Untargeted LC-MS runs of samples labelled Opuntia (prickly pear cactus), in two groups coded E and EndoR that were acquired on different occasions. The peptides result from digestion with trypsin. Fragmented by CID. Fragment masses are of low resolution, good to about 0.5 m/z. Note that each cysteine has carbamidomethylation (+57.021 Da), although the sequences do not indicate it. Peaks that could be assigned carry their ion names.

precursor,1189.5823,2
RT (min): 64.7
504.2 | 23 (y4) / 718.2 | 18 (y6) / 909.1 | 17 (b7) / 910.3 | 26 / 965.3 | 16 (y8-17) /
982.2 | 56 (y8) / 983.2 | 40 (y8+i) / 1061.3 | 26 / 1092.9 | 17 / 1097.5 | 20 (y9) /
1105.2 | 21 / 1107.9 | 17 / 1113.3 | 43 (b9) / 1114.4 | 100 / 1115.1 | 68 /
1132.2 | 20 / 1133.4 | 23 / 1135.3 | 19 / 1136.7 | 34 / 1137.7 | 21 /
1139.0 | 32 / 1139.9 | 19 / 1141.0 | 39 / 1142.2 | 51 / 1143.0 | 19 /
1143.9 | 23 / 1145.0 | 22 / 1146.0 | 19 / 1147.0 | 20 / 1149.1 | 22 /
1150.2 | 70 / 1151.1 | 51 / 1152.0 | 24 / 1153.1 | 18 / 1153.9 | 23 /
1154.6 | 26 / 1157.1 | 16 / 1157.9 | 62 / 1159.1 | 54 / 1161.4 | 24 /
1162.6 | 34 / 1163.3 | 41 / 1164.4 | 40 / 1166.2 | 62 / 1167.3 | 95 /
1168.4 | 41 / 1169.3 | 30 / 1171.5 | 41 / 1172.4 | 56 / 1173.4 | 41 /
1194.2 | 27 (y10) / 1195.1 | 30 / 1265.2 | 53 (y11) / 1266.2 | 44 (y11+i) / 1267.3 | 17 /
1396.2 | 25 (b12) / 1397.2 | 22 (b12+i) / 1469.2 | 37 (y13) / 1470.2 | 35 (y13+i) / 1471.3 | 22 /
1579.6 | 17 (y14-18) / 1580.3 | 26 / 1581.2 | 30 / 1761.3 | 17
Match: IKDNFYQGFAPDYTTIDLEK
Confidence: very likely, 90%
Lower-ranked matches: n/a
PTMs: none | Molecular formula: C110H160N24O35 | Mass error: +0.9 ppm | Matched intensity: 23% | Cleavages seen: 7 of 19 | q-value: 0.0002 | Measured neutral mass: 2377.150 Da | Residues the ladder does not order: I1-Q7, G8-F9, Y13-T14, T15-I16, D17-K20